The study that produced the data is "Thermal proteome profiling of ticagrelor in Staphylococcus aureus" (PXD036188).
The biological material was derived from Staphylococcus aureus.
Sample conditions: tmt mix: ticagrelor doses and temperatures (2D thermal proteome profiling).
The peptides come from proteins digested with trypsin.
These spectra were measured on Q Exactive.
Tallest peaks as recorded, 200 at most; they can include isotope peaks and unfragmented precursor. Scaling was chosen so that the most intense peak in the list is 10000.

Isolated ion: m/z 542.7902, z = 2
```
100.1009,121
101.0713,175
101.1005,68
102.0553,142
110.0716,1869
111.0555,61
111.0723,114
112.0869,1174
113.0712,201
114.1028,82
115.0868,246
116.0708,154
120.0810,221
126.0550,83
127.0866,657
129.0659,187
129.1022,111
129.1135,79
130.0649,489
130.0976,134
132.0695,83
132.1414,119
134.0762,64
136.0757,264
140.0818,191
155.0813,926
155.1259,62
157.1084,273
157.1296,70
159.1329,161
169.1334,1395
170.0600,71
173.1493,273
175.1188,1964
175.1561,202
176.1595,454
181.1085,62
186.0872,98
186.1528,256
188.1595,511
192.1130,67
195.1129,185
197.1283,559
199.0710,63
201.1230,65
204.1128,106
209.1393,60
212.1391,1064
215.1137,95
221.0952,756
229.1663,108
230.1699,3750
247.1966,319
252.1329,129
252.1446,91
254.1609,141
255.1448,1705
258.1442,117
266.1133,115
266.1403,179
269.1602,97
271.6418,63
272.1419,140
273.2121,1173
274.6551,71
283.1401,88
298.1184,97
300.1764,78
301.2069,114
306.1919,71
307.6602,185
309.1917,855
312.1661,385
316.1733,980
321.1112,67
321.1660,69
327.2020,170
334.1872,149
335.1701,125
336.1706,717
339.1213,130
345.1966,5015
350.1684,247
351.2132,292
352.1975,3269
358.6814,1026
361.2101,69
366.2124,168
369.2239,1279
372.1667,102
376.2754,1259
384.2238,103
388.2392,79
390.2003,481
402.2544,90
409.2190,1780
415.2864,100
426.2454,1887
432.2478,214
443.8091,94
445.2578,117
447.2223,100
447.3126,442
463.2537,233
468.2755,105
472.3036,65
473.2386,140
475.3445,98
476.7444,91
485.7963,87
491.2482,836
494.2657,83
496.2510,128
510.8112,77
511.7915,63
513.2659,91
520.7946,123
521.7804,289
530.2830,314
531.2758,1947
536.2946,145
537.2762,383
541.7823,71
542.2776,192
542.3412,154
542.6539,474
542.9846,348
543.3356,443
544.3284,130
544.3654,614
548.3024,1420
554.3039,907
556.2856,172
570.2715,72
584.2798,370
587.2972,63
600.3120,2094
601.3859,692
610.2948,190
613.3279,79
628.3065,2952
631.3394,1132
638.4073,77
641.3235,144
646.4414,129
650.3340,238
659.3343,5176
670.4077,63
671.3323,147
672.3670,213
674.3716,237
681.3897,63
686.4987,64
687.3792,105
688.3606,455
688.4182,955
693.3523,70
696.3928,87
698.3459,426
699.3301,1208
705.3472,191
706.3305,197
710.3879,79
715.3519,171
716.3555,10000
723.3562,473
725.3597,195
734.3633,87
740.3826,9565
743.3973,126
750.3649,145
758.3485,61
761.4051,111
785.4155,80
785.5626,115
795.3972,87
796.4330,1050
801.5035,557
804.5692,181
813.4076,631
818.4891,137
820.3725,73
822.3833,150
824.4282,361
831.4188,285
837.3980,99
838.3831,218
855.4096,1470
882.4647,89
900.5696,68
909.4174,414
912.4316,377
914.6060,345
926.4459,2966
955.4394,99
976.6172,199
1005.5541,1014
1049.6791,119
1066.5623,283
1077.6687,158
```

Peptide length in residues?
7 amino acid residues.

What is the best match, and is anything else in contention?
[TMT6plex]-DWQGPPR (near certain)

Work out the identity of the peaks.
716.3555 [b4]; 740.3826 [y6]; 659.3343 [b3]; 345.1966 [b1]; 230.1699 [tag ion]; 352.1975 [y3-17]; 175.1188 [y1]; 531.2758 [b2]; 426.2454 [y4]; 409.2190 [y4-17]; 255.1448 [y2-17]; 369.2239 [y3]; 699.3301 [b4-17]; 112.0869 [imm R-17]; 631.3394 [a3]; 155.0813 [GP internal]; 554.3039 [y5]; 127.0866 [GP-28 internal]; 813.4076 [b5]; 723.3562 [y6-17]; 688.3606 [a4]; 698.3459 [b4-18]; 537.2762 [y5-17]; 351.2132 [y3-18]; 157.1084 [y1-18]; 195.1129 [PP internal]; 101.0713 [imm Q]; 641.3235 [b3-18]; 254.1609 [y2-18]; 252.1329 [GPP internal]; 372.1667 [WQG internal]; 186.0872 [QG internal]; 513.2659 [b2-18]; 283.1401 [QGP internal]; 795.3972 [b5-18]; 785.4155 [a5]; 129.1135 [imm R]

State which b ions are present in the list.
b1, b2, b3, b4 and b5.

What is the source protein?
nitrate reductase (quinone) (narG, A0A380DRZ8), residues 616 to 622 (not unique: other genes encoding it, 14).